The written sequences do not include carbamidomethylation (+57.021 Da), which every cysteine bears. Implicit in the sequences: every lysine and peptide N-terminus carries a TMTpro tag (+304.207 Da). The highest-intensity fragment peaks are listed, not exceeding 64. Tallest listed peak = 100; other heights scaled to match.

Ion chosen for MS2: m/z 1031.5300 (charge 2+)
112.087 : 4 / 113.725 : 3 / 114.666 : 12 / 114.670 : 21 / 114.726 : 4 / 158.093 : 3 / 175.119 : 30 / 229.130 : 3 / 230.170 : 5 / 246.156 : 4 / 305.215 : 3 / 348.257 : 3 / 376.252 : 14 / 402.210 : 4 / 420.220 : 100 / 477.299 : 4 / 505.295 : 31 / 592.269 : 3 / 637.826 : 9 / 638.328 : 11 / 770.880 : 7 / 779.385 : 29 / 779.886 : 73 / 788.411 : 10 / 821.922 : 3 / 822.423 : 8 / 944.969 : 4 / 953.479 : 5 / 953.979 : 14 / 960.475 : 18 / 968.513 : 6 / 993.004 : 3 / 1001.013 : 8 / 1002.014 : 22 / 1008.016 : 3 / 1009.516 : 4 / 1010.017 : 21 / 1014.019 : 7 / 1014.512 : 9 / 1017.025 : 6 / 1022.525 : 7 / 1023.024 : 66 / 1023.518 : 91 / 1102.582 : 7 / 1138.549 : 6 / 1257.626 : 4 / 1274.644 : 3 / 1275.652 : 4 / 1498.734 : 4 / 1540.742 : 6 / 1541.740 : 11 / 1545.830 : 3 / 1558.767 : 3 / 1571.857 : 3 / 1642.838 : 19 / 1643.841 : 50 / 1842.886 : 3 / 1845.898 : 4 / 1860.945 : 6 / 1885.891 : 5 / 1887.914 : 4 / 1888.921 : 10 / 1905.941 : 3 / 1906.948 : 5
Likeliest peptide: AEPGEGTRPATVGDSSAR
Confidence: 90%
Modifications: only the fixed ones; Calculated mass: 2061.0411 Da; Precursor mass error: +2.1 ppm; Intensity explained: 57%; Cleavages seen: 8 of 17; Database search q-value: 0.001; Taxon: Homo sapiens
Labelled peaks: R-17 immonium 112.087 | y1-17 158.093 | y1 175.119 | y2-17 229.130 | y2 246.156 | whole tag 305.215 | a1 348.257 | b1 376.252 | y4-18 402.210 | y4 420.220 | a2 477.299 | b2 505.295 | y6 592.269 | y13(2+) 637.826 | y13(2+)+i 638.328 | y16(2+) 779.385 | b5 788.411 | b14(2+) 821.922 | y10 960.475 | precursor-18(2+) 1022.525 | precursor-17(2+) 1023.024 | precursor-17(2+)+i 1023.518 | b8 1102.582 | y13-17 1257.626 | y13 1274.644 | y13+i 1275.652 | y16-17 1540.742 | b14 1642.838

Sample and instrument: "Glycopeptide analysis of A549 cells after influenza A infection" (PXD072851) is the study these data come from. Sample conditions: organism: Homo sapiens; influenza A virus; strain: A549; material: cells; fraction: F14. Protein digestion was performed with trypsin. Fragmentation technique: HCD.